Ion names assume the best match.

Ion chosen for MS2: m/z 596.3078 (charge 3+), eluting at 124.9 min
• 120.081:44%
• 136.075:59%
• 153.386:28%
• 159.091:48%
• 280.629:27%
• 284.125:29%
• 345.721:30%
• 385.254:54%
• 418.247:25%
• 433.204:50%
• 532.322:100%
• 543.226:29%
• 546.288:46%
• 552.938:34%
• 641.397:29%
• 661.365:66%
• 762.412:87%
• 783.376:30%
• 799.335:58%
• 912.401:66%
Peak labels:
F immonium: 120.081
y3: 385.254
y4: 532.322
y9++: 546.288
y5: 661.365
y6: 762.412
b8: 912.401
Possible peptides:
  IPPC[+57.0215]LDSELTEFPLR (0.99)
Chemical formula: C80H127N19O25S
Calculated monoisotopic mass: 1785.8971 Da
Precursor mass error: +2.5 ppm
Explained intensity: 49%
Bond coverage: 6 of 14
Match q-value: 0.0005
Organism: Homo sapiens
Measured neutral mass: 1785.902 Da
Order not shown by the fragments: I1-D6, S7-E8, P13-R15

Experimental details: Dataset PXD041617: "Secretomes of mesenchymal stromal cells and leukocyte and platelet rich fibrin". Species sampled: Homo sapiens. Conditioned media (48 h supplement-free culture or L-PRF), 3 kDa ultrafiltration, BCA assay, 10 µg protein trypsin digested; 0.5 µg peptides on Ultimate 3000 nano-LC with Orbitrap Exploris 480, label-free quantitation. Experimental condition: material: L-PRF conditioned medium; extract: conditioned medium, 3 kDa ultrafiltration. The enzyme used for digestion was trypsin. Fragmented by HCD.